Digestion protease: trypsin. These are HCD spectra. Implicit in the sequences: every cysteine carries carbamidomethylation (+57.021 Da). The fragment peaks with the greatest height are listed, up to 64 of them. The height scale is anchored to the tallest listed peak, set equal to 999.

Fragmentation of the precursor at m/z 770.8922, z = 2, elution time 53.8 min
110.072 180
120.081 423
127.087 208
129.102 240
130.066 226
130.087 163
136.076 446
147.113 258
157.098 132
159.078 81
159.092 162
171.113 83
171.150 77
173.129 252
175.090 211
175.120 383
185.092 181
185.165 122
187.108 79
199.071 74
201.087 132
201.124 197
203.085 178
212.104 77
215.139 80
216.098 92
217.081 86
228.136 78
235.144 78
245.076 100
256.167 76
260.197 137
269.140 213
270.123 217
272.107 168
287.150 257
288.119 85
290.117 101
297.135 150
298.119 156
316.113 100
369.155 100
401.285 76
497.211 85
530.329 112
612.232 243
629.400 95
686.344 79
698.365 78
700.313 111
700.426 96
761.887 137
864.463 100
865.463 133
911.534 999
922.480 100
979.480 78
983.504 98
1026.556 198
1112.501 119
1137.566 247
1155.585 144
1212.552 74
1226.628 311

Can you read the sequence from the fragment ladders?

The precursor's neutral mass is 1539.770 Da, given m/z 770.8922 and charge 2+.

From a start of water plus a proton (19.018), the y ions read from the C-terminal end:
y1 175.120: +156.102 = R
y3 401.285: +226.165 = a mass that would fit L/I + L/I
y4 530.329: +129.044 = E
y5 629.400: +99.071 = V
y6 700.426: +71.026 = A
y8 911.534: +211.108 = a gap that fits N + P (order open)
y9 1026.556: +115.022 = D
y10 1155.585: +129.029 = E
y11 1226.628: +71.043 = A
Subtracting the last y ion from MH+: 314.15 = a gap that fits Q + W (order open)

From these steps alone: {314.15}AED{211.108}AVE{226.165}R.

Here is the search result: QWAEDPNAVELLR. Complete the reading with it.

The gap of 314.15 is QW, calculated 314.138.
The gap of 211.108 is PN, calculated 211.096.
The gap of 226.165 is LL, calculated 226.168.
Peptide mass: 1539.768 Da (calculated).

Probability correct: 99%
Peak identities: 159.092 -> immonium W, 175.120 -> y1, 287.150 -> a2, 297.135 -> b2-H2O, 298.119 -> b2-NH3, 316.113 -> int. AED, 369.155 -> b3-NH3, 401.285 -> y3, 497.211 -> b4-H2O, 530.329 -> y4, 612.232 -> b5-H2O, 629.400 -> y5, 700.426 -> y6, 761.887 -> prec-H2O++, 911.534 -> y8, 1026.556 -> y9, 1155.585 -> y10, 1226.628 -> y11